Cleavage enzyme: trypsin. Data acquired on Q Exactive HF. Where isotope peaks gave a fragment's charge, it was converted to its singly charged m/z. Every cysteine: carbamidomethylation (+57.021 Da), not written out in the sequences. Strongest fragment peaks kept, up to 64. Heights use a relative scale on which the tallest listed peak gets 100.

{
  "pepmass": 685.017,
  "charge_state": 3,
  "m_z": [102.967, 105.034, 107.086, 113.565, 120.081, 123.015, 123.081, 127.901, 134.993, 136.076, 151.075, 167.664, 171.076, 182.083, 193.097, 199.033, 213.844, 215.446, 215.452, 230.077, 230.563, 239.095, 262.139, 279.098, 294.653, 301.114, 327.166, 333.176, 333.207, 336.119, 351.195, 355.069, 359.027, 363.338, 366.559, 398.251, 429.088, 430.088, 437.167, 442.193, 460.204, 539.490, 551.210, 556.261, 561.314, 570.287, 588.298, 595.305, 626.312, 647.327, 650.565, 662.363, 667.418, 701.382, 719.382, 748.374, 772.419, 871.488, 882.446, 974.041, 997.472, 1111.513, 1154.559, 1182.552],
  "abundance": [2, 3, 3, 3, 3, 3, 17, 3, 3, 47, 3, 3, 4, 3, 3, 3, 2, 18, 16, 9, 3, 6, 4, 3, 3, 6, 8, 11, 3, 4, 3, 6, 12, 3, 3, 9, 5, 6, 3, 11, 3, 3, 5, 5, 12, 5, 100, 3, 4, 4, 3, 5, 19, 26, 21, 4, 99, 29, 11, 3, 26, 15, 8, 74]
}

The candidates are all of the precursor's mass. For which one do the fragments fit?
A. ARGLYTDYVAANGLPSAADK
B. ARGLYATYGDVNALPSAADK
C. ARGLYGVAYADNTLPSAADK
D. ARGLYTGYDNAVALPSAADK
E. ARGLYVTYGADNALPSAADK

Answer: D
Matching the b and y ions to the spectrum gives 9 for A, 9 for B, 9 for C, 17 for D and 9 for E.

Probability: 99%
Annotated peaks:
588.298 → y6
772.419 → y8
1182.552 → b11
136.076 → Y immonium
871.488 → y9
701.382 → y7
997.472 → b9
719.382 → b7
1111.513 → b10
561.314 → b5
882.446 → b8
333.176 → y3
442.193 → internal-PSAAD
230.077 → internal-DN
398.251 → b4
1154.559 → y12-NH3
327.166 → internal-PSAA
301.114 → internal-DNA
570.287 → y6-H2O
662.363 → b6
556.261 → b10²⁺
262.139 → y2
336.119 → internal-GYD
279.098 → internal-YD
351.195 → y7²⁺
437.167 → internal-TGYD
294.653 → y6²⁺